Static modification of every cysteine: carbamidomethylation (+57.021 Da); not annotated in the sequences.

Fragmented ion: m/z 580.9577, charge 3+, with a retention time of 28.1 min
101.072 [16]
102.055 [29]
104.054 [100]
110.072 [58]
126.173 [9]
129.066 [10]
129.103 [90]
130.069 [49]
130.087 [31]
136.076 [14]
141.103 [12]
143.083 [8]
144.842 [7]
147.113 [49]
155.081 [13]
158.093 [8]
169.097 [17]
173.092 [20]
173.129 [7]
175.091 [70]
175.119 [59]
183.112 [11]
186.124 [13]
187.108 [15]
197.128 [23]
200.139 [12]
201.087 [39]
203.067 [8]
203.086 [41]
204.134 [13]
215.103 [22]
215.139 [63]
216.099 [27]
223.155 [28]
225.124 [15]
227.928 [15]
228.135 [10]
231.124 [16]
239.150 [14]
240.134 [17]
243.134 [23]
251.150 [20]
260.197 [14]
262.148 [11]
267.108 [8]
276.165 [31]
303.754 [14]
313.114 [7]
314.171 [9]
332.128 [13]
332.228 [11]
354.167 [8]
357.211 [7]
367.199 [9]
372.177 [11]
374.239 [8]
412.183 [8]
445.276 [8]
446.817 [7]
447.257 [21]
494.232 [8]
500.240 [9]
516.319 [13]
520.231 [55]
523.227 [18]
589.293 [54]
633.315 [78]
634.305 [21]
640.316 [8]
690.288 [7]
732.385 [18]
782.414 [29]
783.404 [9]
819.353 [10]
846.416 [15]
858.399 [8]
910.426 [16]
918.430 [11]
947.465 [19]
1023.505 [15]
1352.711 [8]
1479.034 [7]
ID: MAELEEQKHEAANLK
Confidence: 0.99
Calculated mass: 1739.8512 Da
Error: +0.0 ppm
Share of listed intensity explained: 35%
Bonds covered: 8 of 14
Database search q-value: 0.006
Species: Drosophila melanogaster
Measured neutral mass: 1739.851 Da
Order not fixed by the main ion series: M1-A2, L4-K8, H9-E10
Assigned peaks:
* 147.113 = y1 +K
* 260.197 = y2 +L
* 374.239 = y3 +N
* 445.276 = y4 +A
* 516.319 = y5 +A
* 782.414 = y7 +HE
* 203.086 = b2 +MA
* 332.128 = b3 +E
* 129.103 = y1-H2O
* 130.087 = y1-NH3
* 357.211 = y3-NH3
* 640.316 = y11-NH3++
* 175.091 = a2
* 314.171 = int(AEL)
* 354.167 = int(ELE-H2O)
* 372.177 = int(ELE)
* 101.072 = immonium Q
* 102.055 = immonium E
* 104.054 = immonium M
* 110.072 = immonium H

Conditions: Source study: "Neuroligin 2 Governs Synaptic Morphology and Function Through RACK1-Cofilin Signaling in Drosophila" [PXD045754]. The sample was prepared from Drosophila melanogaster. Conditions of this sample: extract: affinity pull-down. Protease used: trypsin. MS instrument: Q Exactive | fragmentation: HCD.